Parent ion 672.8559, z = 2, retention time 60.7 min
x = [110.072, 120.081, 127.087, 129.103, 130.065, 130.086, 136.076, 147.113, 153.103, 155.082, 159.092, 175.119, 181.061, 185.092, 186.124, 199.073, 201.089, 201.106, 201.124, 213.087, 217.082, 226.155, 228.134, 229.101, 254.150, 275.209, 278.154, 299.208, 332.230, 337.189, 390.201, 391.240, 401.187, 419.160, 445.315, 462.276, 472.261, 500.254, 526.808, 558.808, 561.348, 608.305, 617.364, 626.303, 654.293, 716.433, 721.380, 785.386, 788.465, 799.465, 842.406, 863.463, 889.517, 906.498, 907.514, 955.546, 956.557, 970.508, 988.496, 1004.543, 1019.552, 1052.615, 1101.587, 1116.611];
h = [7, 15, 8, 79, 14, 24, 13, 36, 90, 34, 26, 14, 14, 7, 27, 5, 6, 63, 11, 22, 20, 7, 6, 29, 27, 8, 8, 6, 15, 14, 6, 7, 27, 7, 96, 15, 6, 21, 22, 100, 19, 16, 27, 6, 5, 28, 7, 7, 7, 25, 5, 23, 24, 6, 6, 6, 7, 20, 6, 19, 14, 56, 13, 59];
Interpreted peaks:
y1 +K: 147.113
y2 +K: 275.209
y3 +G: 332.230
y4 +I: 445.315
y6 +GD: 617.364
y7 +V: 716.433
y8 +M[Oxidation]: 863.463
y10 +GV: 1019.552
y11 +P: 1116.611
y11^2+: 558.808
b2 +PM: 229.101
y1-18: 129.103
y1-17: 130.086
y8-64: 799.465
y11-64: 1052.615
y11-64^2+: 526.808
a2: 201.106
int PGV: 254.150
int IGK: 299.208
int PGVM[Oxidation]: 401.187
int M[Oxidation]VGD: 419.160
int PGVM[Oxidation]V: 500.254
Sequences that fit:
#1 PMPGVM[Oxidation]VGDIGKK (prob. 99%)
Chemical formula: C58H101N15O17S2
Mass error: +2.3 ppm
Bonds covered: 9 of 12
Protein match: Peroxisomal acyl-coenzyme A oxidase 3 (ACOX3, O15254)
Position in protein: 238-250
Observed mass: 1343.697 Da

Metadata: The sample originates from Homo sapiens. Fragmentation used: HCD.